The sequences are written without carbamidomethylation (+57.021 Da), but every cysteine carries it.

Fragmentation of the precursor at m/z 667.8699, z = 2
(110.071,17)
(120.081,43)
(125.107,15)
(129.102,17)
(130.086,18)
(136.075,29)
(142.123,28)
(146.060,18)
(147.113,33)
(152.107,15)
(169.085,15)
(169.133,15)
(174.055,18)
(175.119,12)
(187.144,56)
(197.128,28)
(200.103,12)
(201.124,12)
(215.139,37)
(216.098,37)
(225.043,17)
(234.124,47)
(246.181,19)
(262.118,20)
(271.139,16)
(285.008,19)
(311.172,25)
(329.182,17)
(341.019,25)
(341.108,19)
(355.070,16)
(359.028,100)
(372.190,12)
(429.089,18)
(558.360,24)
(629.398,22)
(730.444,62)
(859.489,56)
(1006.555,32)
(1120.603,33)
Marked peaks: 147.113 is y1, 246.181 is y2, 558.360 is y5, 629.398 is y6, 730.444 is y7, 859.489 is y8, 1006.555 is y9, 1120.603 is y10, 215.139 is b2, 329.182 is b3, 129.102 is y1-H2O, 130.086 is y1-NH3, 197.128 is b2-H2O, 311.172 is b3-H2O, 187.144 is a2, 200.103 is int AQ, 216.098 is int TN, 234.124 is int NF-CO, 262.118 is int NF, 271.139 is int AAQ, 372.190 is int TAAQ, 120.081 is imm. F
Possible identities: {"LTNFETAAQIVK": "99%"}
Chemical formula: C60H99N15O19 | Matched intensity: 62% | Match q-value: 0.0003

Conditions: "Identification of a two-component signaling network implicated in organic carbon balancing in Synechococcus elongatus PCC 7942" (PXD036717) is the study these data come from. The sample is from Synechococcus elongatus PCC 7942 = FACHB-805. The sample: strain: PCC 7942; material: cells; genotype: sucrose export strain (CscB-SPS); extract: streptavidin-enriched biotinylated proteins; comparison: RpaA-APEX2 bait versus parent strain without fusion. Protease for the digest: trypsin. The mass spectrometer was Q Exactive. Charge deconvolution was applied to those fragments whose charge was readable.